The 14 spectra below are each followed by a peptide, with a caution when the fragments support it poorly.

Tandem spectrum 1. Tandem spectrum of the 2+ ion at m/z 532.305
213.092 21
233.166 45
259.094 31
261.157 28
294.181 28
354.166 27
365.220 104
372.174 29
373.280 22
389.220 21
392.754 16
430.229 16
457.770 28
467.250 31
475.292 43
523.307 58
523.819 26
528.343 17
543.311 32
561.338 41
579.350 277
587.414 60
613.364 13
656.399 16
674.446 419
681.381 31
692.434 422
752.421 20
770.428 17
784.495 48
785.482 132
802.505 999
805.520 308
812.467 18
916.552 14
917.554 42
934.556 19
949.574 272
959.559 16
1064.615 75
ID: EEILK[hydroxyisobutyryl]AFK (prob. 0.90)
PTMs: hydroxyisobutyrylation on K5
Calculated monoisotopic mass: 1062.5961 Da
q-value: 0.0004
What each peak is: 294.181 -> y2, 365.220 -> y3, 579.350 -> y4, 692.434 -> y5, 805.520 -> y6, 934.556 -> y7, 259.094 -> b2, 372.174 -> b3, 770.428 -> b6, 561.338 -> y4-H2O, 916.552 -> y7-H2O, 354.166 -> b3-H2O, 467.250 -> b4-H2O, 681.381 -> b5-H2O, 752.421 -> b6-H2O, 523.307 -> parent-H2O^2+

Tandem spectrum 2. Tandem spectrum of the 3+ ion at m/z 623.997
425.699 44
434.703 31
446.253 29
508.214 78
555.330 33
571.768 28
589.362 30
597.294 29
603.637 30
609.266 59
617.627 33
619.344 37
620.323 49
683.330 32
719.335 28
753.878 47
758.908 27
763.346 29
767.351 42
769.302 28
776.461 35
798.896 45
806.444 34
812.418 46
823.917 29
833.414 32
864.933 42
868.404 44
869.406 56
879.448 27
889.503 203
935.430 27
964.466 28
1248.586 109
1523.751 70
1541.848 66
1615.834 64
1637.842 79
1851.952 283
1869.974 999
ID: MQHLEQTLNK[Carboxymethyl]ELISK (prob. 0.40)
What each peak is: 589.362 -> y5, 889.503 -> y7, 767.351 -> b6, 868.404 -> b7, 434.703 -> b7^2+, 1523.751 -> b12, 425.699 -> b7-H2O^2+, 964.466 -> b8-NH3, 753.878 -> b12-NH3^2+, 1869.974 -> parent

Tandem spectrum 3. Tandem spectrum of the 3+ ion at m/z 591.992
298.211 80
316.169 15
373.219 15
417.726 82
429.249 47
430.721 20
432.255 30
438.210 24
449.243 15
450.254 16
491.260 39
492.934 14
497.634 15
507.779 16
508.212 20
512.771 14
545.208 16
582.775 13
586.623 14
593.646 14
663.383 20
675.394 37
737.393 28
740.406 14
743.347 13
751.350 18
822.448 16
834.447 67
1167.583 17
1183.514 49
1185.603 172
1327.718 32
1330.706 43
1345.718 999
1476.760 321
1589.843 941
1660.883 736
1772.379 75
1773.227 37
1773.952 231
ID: no reliable match

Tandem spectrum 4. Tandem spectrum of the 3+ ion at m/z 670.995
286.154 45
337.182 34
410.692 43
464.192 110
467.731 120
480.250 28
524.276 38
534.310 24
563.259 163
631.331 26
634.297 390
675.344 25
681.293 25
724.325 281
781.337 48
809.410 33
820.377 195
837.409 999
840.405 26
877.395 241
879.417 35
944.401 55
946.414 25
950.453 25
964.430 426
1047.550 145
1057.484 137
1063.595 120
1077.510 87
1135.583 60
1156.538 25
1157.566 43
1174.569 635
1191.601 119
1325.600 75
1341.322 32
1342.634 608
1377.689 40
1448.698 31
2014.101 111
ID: HK[hydroxyisobutyryl]QEDIPISGWAVEC[Carbamidomethyl]R (prob. 0.90)
PTMs: hydroxyisobutyrylation on K2 and carbamidomethylation on C15
Calculated monoisotopic mass: 2009.9629 Da
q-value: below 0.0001
What each peak is: 464.192 -> y3, 563.259 -> y4, 634.297 -> y5, 820.377 -> y6, 410.692 -> y6^2+, 877.395 -> y7, 964.430 -> y8, 1077.510 -> y9, 1174.569 -> y10, 724.325 -> b5, 837.409 -> b6, 467.731 -> b7^2+, 1047.550 -> b8, 524.276 -> b8^2+, 1191.601 -> b10, 1377.689 -> b11, 946.414 -> y8-H2O, 809.410 -> a6

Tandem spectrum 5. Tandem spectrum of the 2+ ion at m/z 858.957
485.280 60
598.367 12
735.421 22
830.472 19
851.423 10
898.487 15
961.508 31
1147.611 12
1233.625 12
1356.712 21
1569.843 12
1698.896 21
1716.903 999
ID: FTIGGK[hydroxyisobutyryl]EYHLPVNR (prob. 0.35)
What each peak is: 485.280 -> y4, 598.367 -> y5, 735.421 -> y6, 898.487 -> y7, 1569.843 -> y13, 1716.903 -> parent

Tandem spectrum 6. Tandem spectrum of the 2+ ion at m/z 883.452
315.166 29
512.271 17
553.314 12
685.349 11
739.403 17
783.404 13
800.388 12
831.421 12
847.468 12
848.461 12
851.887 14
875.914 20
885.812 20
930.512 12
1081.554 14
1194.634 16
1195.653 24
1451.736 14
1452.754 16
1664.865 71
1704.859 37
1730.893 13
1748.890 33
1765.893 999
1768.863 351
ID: NK[Lactyl]QELDINNITTYK (prob. 0.40)
What each peak is: 512.271 -> y4, 739.403 -> y6, 1081.554 -> y9, 1194.634 -> y10, 1451.736 -> y12, 315.166 -> b2, 685.349 -> b5, 1765.893 -> parent

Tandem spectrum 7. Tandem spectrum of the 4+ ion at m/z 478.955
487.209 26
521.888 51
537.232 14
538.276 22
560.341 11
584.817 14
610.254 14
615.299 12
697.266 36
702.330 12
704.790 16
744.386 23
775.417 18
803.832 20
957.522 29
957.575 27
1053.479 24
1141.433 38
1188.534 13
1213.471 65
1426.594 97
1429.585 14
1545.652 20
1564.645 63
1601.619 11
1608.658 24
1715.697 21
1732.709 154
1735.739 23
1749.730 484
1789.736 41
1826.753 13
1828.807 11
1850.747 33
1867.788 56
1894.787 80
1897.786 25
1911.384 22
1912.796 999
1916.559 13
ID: YWHK[hydroxyisobutyryl]AC[Carbamidomethyl]FHC[Carbamidomethyl]ETC[Carbamidomethyl]K (prob. 0.85)
PTMs: hydroxyisobutyrylation on K4, carbamidomethylation on C6, carbamidomethylation on C9 and carbamidomethylation on C12
Calculated monoisotopic mass: 1911.7855 Da
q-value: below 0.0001
What each peak is: 537.232 -> y4, 697.266 -> y5, 1141.433 -> y8, 1426.594 -> y10, 521.888 -> y11^3+, 1749.730 -> y12, 487.209 -> b3, 803.832 -> b11^2+, 704.790 -> y10-H2O^2+, 1545.652 -> y11-H2O, 1732.709 -> y12-NH3, 1912.796 -> parent, 538.276 -> int(WHK[hydroxyisobutyryl])

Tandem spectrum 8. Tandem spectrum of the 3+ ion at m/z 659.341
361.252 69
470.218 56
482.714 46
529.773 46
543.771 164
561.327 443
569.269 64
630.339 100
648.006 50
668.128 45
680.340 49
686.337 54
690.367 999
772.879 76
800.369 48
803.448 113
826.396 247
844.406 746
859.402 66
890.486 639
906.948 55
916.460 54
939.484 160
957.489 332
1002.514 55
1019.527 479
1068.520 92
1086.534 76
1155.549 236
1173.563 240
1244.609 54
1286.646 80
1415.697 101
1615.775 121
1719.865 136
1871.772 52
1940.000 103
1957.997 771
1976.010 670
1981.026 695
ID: KVDDDLGTIESLEEAK[hydroxyisobutyryl]K (prob. 0.90)
PTMs: hydroxyisobutyrylation on K16
Calculated monoisotopic mass: 1974.9997 Da
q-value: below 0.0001
What each peak is: 561.327 -> y4, 690.367 -> y5, 803.448 -> y6, 890.486 -> y7, 1019.527 -> y8, 686.337 -> b6, 844.406 -> b8, 957.489 -> b9, 1086.534 -> b10, 543.771 -> b10^2+, 1173.563 -> b11, 1286.646 -> b12, 1415.697 -> b13, 772.879 -> b14^2+, 1615.775 -> b15, 1002.514 -> y8-NH3, 826.396 -> b8-H2O, 939.484 -> b9-H2O, 1068.520 -> b10-H2O, 1155.549 -> b11-H2O, 906.948 -> b16-NH3^2+, 1976.010 -> parent

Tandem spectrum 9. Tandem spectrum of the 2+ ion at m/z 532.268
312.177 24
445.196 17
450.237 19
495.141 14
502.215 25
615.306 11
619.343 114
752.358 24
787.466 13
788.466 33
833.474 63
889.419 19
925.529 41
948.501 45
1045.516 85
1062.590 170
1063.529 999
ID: DDK[hydroxyisobutyryl]GIHHR (prob. 0.90)
PTMs: hydroxyisobutyrylation on K3
Calculated monoisotopic mass: 1062.5207 Da
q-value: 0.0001
What each peak is: 312.177 -> y2, 619.343 -> y5, 833.474 -> y6, 948.501 -> y7, 445.196 -> b3, 502.215 -> b4, 615.306 -> b5, 752.358 -> b6, 889.419 -> b7, 1063.529 -> parent

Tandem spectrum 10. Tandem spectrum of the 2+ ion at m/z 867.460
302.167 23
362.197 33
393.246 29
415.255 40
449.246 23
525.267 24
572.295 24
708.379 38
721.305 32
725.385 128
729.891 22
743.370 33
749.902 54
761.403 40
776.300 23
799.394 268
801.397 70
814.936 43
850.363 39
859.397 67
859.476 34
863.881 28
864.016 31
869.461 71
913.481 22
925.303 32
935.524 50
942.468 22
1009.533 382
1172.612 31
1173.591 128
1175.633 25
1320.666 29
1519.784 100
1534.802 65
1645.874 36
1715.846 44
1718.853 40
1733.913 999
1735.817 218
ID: ISK[hydroxyisobutyryl]FYPIPTLHSTGS (prob. 0.40)
What each peak is: 799.394 -> y8, 1009.533 -> y10, 415.255 -> b3, 725.385 -> b5, 935.524 -> b7, 814.936 -> b14^2+, 1733.913 -> parent

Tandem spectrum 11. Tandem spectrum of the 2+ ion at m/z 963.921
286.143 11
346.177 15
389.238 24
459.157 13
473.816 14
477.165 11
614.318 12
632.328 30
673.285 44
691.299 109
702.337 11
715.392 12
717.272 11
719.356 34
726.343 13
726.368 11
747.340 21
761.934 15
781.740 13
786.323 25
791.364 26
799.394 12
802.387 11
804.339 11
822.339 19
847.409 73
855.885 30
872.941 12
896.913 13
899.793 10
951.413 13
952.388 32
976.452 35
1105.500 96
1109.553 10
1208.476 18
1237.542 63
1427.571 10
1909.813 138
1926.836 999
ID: ESEMK[hydroxyisobutyryl]MEEQSDQLEK (prob. 0.90)
PTMs: hydroxyisobutyrylation on K5
Calculated monoisotopic mass: 1925.8234 Da
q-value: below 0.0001
What each peak is: 389.238 -> y3, 632.328 -> y5, 719.356 -> y6, 847.409 -> y7, 976.452 -> y8, 1105.500 -> y9, 791.364 -> y12^2+, 855.885 -> y13^2+, 477.165 -> b4, 691.299 -> b5, 822.339 -> b6, 1208.476 -> b9, 614.318 -> y5-H2O, 702.337 -> y6-NH3, 459.157 -> b4-H2O, 673.285 -> b5-H2O, 804.339 -> b6-H2O, 1926.836 -> parent

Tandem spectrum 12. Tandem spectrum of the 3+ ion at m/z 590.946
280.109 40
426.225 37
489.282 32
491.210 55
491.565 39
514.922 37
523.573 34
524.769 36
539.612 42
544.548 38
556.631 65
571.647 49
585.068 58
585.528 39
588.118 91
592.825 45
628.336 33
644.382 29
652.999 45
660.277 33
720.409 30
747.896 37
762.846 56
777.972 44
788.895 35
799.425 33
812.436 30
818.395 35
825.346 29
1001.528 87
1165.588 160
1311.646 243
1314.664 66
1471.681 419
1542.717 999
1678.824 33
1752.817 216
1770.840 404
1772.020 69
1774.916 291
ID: none found

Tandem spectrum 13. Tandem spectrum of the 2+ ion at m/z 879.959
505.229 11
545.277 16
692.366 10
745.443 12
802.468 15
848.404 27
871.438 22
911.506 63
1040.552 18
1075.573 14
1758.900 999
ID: IDFEK[hydroxyisobutyryl]EPLGVNAQGR (prob. 0.40)
What each peak is: 545.277 -> y5, 911.506 -> y9, 1040.552 -> y10, 692.366 -> y12^2+, 505.229 -> b4, 848.404 -> b6, 871.438 -> parent-NH3^2+, 1758.900 -> parent

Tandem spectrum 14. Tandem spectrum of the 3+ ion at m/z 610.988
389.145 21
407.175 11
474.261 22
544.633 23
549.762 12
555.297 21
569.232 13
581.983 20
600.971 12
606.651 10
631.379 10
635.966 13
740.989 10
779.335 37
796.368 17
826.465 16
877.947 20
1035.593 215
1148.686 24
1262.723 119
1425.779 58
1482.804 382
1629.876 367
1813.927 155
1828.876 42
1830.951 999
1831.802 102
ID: SNFGYNIPLK[hydroxyisobutyryl]HLADR (prob. 0.85)
PTMs: hydroxyisobutyrylation on K10
Calculated monoisotopic mass: 1829.9424 Da
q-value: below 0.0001
What each peak is: 474.261 -> y4, 1035.593 -> y8, 1148.686 -> y9, 1262.723 -> y10, 1425.779 -> y11, 1482.804 -> y12, 1629.876 -> y13, 569.232 -> b5, 796.368 -> b7, 389.145 -> b4-NH3, 779.335 -> b7-NH3, 1830.951 -> parent

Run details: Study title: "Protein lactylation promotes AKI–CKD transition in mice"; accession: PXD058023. In terms of species, the sample is from Mus musculus. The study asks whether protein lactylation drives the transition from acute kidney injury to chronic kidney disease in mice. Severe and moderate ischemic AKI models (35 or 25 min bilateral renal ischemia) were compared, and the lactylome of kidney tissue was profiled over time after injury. Digestion enzyme: trypsin. Run on timsTOF Pro. Fragments with a clear isotope pattern were recalculated as singly charged ions.